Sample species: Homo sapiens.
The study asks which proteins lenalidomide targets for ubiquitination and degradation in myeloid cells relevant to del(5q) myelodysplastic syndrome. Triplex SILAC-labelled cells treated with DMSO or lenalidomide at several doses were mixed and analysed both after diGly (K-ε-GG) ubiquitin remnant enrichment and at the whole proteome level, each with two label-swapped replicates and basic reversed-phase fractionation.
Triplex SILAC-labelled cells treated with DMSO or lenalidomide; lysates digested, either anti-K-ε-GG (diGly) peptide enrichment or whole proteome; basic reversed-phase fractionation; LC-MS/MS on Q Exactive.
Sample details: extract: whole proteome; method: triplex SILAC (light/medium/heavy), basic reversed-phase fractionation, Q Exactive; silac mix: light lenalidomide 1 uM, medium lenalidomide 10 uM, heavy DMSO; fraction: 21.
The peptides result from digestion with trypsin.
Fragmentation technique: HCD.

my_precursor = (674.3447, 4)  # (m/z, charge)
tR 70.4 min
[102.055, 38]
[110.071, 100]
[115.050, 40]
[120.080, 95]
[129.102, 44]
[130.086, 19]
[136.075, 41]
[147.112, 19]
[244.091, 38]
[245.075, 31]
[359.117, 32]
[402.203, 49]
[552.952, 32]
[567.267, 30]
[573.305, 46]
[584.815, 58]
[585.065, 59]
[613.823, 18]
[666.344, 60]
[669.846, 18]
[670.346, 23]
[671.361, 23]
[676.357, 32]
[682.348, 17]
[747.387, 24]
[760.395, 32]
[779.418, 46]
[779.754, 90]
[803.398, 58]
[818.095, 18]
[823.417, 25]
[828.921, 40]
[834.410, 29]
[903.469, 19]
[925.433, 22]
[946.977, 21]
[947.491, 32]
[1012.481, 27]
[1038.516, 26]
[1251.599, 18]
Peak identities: 147.112 = y1 +K; 567.267 = y4 +EQY; 666.344 = y5 +V; 803.398 = y6 +H; 402.203 = y6^2; 682.348 = y11^2; 760.395 = y13^2 +GV; 828.921 = y14^2 +H; 552.952 = y14^3; 779.418 = y20^3; 115.050 = b2 +GG; 244.091 = b3 +E; 359.117 = b4 +D; 925.433 = b9; 1038.516 = b10 +I; 823.417 = b16^2; 129.102 = y1-H2O; 130.086 = y1-NH3; 669.846 = p-H2O^4; 245.075 = int ED; 102.055 = Imm-E; 110.071 = Imm-H; 120.080 = Imm-F; 136.075 = Imm-Y; 779.754 = y20^3 13C
Putative peptide: GGEDPNQKVIHGVINSFVHVEQYK (99%)
Modifications: none
Chemical formula: C120H184N34O37
Theoretical neutral mass: 2693.3562 Da
Error: -2.4 ppm
Share of listed intensity explained: 70%
Source protein: Cullin-2 (CUL2, Q13617)
Position in protein: 172-195
Protein's organism: Homo sapiens
Measured neutral mass: 2693.350 Da